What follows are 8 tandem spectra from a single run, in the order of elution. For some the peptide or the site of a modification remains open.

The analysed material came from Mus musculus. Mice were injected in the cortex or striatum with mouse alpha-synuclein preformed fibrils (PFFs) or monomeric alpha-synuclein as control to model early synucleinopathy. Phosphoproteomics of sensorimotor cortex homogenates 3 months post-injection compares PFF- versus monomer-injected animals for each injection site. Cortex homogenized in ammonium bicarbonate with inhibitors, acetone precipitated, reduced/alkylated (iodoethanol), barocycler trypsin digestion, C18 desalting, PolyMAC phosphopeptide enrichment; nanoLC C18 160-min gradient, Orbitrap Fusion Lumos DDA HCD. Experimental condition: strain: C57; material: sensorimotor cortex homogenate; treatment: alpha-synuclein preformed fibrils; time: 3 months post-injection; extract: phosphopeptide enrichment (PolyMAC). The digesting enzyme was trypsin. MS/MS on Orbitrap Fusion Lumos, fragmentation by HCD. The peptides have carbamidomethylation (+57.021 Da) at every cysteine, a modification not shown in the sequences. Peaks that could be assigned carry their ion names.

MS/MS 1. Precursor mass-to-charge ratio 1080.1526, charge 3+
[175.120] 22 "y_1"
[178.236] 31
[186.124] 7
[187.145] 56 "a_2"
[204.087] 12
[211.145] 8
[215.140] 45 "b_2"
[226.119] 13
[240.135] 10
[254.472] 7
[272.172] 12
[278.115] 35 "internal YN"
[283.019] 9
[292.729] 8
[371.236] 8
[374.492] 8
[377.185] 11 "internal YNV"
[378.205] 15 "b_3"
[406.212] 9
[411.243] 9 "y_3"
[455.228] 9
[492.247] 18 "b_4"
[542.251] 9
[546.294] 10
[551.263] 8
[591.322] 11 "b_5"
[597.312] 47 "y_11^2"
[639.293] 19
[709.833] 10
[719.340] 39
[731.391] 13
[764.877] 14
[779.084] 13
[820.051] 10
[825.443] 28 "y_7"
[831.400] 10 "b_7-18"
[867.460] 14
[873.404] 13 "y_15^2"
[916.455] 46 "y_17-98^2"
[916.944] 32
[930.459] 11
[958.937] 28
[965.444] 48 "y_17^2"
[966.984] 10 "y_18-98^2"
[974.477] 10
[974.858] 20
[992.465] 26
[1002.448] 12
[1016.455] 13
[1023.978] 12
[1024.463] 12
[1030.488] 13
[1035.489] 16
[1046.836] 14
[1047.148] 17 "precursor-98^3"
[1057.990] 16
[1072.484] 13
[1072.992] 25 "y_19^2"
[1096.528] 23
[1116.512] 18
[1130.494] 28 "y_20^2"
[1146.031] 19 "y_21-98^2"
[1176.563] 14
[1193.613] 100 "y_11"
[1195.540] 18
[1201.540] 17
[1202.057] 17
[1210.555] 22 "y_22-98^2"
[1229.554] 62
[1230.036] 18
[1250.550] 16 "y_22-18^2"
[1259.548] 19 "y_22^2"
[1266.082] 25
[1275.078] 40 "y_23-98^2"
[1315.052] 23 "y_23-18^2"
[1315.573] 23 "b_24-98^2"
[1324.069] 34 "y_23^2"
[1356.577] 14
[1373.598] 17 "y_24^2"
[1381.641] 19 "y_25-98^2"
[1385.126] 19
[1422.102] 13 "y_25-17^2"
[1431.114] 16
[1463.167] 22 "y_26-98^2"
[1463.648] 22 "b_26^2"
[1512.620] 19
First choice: TLYNVEEEDNTPSTHFS[+79.9663]PPSSPSMVVHR selected as M+1
Estimated probability: 0.65
Other contenders: TLYNVEEEDNTPST[+79.9663]HFSPPSSPSMVVHR selected as M+1 (0.25); TLYNVEEEDNTPS[+79.9663]THFSPPSSPSMVVHR selected as M+1 (0.10)
The doubt is over which residue is modified.

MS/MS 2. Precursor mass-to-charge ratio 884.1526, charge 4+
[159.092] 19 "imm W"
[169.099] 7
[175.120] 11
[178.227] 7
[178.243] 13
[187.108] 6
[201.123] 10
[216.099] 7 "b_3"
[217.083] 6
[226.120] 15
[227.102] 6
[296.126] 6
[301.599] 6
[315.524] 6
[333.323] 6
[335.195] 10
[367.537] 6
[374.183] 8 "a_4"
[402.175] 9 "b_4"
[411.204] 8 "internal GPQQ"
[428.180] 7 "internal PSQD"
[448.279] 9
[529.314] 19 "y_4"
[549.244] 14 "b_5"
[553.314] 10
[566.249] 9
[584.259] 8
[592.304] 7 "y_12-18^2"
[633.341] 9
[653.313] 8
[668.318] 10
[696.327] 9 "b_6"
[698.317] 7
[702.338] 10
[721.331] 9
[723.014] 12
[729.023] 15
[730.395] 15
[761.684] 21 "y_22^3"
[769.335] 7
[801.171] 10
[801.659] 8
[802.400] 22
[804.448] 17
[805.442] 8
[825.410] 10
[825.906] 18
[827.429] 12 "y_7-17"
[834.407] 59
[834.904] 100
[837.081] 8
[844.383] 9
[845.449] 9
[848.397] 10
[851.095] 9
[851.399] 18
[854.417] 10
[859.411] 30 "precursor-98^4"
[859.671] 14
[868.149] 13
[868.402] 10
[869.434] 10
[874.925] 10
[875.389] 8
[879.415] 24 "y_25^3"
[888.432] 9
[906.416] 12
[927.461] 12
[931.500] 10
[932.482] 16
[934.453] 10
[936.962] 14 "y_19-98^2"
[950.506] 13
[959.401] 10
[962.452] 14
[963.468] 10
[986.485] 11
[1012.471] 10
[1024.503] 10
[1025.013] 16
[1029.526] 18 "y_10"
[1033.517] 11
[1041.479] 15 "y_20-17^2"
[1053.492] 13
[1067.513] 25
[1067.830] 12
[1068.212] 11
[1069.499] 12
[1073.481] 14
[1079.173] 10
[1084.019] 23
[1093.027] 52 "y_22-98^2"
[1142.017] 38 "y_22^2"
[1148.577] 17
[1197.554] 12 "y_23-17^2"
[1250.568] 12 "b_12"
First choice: SGAWFFGSGPQQPSQDGTLS[+79.9663]DTATGAGSEVPREK selected as M+1
Estimated probability: 0.20
Other contenders: SGAWFFGSGPQQPSQDGT[+79.9663]LSDTATGAGSEVPREK selected as M+1 (0.15); SGAWFFGSGPQQPSQDGTLSDTAT[+79.9663]GAGSEVPREK selected as M+1 (0.10); SGAWFFGSGPQQPSQDGTLSDT[+79.9663]ATGAGSEVPREK selected as M+1 (0.05)
The doubt is over which residue is modified.

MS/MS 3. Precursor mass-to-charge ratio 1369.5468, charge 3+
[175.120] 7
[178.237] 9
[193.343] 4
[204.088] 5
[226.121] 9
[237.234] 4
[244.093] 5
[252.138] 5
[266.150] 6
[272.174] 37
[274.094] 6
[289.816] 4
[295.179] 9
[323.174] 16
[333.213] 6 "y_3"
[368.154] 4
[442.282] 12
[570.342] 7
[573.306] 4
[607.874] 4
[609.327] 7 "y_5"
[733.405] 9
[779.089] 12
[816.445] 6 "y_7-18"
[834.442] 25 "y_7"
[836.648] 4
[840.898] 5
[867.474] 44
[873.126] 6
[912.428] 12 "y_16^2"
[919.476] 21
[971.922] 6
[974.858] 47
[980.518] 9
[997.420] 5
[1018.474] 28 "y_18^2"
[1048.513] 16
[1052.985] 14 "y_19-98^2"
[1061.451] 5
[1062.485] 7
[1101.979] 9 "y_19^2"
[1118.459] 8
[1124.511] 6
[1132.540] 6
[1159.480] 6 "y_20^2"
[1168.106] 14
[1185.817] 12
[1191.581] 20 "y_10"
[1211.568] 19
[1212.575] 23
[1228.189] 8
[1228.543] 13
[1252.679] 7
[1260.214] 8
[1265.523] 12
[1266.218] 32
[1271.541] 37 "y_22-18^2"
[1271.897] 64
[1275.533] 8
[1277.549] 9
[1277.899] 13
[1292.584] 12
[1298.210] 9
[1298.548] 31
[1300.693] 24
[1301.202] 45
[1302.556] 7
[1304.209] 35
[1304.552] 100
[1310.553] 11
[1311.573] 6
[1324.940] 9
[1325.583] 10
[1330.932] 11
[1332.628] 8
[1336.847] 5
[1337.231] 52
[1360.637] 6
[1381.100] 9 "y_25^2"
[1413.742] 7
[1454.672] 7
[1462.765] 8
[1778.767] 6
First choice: DLKGPS[+79.9663]S[+79.9663]QEDESGGLEDS[+79.9663]PDRGACSTPEMPQFESVK
Estimated probability: 0.40
Other contenders: DLKGPS[+79.9663]SQEDES[+79.9663]GGLEDS[+79.9663]PDRGACSTPEMPQFESVK (0.20); DLKGPSS[+79.9663]QEDES[+79.9663]GGLEDS[+79.9663]PDRGACSTPEMPQFESVK (0.10)
The doubt is over which residue is modified.

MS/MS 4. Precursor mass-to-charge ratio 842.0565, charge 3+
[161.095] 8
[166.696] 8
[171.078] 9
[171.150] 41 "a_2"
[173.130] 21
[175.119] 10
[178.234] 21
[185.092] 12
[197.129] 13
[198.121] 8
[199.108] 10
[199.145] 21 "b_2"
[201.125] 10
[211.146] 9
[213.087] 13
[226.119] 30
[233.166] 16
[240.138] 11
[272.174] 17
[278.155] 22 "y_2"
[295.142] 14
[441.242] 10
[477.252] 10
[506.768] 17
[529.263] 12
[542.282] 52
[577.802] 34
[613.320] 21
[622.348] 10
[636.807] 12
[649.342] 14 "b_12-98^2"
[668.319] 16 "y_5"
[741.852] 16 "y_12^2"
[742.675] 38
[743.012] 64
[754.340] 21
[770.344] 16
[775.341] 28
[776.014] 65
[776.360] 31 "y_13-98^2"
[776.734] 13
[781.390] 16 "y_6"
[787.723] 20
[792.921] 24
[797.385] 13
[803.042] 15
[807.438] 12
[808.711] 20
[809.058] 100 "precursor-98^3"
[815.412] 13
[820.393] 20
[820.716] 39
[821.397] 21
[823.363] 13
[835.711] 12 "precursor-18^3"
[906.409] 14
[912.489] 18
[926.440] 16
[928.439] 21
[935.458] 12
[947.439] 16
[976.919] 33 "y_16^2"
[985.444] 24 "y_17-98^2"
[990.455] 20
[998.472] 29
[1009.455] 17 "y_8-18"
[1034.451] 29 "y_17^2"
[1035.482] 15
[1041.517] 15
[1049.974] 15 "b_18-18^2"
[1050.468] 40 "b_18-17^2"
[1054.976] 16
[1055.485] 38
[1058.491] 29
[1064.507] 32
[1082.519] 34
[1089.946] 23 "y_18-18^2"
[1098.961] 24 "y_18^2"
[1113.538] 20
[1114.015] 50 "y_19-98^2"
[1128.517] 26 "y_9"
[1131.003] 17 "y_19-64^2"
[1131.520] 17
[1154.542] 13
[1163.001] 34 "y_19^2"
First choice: VVKEDGVM[+15.9949]S[+79.9663]PEKTMDIFNEMK selected as M+1
Estimated probability: 0.80
Other contenders: nothing close

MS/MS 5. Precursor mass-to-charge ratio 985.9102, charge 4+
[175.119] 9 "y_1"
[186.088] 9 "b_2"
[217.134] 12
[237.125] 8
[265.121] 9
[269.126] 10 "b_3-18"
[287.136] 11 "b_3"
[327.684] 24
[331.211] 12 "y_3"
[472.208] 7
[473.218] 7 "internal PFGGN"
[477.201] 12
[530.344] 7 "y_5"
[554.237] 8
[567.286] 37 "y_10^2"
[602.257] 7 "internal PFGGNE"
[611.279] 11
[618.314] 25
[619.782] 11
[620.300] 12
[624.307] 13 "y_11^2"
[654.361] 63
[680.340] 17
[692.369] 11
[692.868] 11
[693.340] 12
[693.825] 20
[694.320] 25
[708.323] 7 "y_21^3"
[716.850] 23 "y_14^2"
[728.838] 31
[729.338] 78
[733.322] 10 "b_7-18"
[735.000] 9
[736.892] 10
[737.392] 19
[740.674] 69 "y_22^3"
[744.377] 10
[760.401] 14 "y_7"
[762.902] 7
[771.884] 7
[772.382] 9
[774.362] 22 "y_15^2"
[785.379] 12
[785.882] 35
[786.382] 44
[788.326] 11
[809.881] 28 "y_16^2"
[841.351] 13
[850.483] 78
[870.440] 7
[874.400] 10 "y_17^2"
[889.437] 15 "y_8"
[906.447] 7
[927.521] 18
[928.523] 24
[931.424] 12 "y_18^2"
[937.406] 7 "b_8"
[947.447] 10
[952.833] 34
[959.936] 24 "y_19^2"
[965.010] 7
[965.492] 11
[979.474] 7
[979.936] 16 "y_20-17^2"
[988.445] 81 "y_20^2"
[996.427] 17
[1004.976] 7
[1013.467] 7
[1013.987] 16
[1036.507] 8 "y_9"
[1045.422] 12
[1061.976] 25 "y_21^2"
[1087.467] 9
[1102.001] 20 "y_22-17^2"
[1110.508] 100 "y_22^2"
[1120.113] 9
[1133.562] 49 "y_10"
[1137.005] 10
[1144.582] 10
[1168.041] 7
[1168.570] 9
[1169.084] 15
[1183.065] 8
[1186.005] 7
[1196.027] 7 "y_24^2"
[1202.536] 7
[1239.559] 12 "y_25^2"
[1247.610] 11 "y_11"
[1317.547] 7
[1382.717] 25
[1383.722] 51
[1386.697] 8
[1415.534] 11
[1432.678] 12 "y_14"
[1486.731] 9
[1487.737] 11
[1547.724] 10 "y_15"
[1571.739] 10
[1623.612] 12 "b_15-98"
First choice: GQTYATEWS[+79.9663]DDESGNPFGGNEAN[+0.9840]GGANPFEDDAKGVR
Estimated probability: 0.90
Other contenders: nothing close
Precursor mass error: +8.8 ppm; Intensity explained: 40%

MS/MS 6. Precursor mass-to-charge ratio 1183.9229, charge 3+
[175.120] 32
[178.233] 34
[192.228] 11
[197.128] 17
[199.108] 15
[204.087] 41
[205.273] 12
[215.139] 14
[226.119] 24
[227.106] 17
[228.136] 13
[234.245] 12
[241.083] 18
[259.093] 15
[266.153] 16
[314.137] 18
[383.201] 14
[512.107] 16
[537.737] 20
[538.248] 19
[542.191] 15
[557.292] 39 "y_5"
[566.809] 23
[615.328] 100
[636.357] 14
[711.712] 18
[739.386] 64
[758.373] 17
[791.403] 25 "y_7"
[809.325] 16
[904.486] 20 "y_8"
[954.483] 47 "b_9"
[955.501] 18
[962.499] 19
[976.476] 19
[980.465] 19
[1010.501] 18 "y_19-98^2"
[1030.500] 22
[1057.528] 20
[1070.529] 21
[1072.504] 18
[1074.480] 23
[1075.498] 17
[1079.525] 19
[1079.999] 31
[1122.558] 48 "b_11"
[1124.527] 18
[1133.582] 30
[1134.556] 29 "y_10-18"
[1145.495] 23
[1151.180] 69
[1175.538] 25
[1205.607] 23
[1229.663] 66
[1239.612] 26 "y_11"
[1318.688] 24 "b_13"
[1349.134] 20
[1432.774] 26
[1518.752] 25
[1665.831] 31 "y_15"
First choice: KILDPNSGEPAPVLSS[+79.9663]PTPTDLSTFLSFPSPEK selected as M+1
Estimated probability: 0.55
Other contenders: KILDPNSGEPAPVLSSPT[+79.9663]PTDLSTFLSFPSPEK selected as M+1 (0.20); KILDPNSGEPAPVLS[+79.9663]SPTPTDLSTFLSFPSPEK selected as M+1 (0.10)
The doubt is over which residue is modified.

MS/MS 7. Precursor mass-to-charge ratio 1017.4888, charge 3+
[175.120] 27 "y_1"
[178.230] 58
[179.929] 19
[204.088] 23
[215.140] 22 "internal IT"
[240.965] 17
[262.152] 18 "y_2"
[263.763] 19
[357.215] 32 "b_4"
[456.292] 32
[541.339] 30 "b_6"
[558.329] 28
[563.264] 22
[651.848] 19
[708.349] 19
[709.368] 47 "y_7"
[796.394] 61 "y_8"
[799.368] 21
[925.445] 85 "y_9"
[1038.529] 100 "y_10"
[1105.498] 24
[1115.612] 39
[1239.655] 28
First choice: TALALAITDSELSDEEAS[+79.9663]ILESGGFSVSR selected as M+2
Estimated probability: 0.35
Other contenders: TALALAITDS[+79.9663]ELSDEEASILESGGFSVSR selected as M+2 (0.20); TALALAITDSELS[+79.9663]DEEASILESGGFSVSR selected as M+2 (0.20); TALALAIT[+79.9663]DSELSDEEASILESGGFSVSR selected as M+2 (0.10)
The doubt is over which residue is modified.

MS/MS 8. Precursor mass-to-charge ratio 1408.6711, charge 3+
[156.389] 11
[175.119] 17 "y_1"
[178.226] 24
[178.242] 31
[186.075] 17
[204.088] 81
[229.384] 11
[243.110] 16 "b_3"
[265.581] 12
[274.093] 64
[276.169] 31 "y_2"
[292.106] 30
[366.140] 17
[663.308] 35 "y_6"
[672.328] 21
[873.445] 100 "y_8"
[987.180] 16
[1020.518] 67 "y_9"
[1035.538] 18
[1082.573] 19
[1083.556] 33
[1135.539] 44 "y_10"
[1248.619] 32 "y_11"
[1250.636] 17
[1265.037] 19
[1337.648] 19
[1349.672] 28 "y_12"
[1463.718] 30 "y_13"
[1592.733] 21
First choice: NAGFTSALLES[+79.9663]PQRGSESSELEFLENTLDFPLSQGDTR selected as M+1
Estimated probability: 0.45
Other contenders: NAGFTSALLESPQRGSES[+79.9663]SELEFLENTLDFPLSQGDTR selected as M+1 (0.10); NAGFTSALLESPQRGSESS[+79.9663]ELEFLENTLDFPLSQGDTR selected as M+1 (0.10); NAGFTSALLESPQRGS[+79.9663]ESSELEFLENTLDFPLSQGDTR selected as M+1 (0.10)
The doubt is over which residue is modified.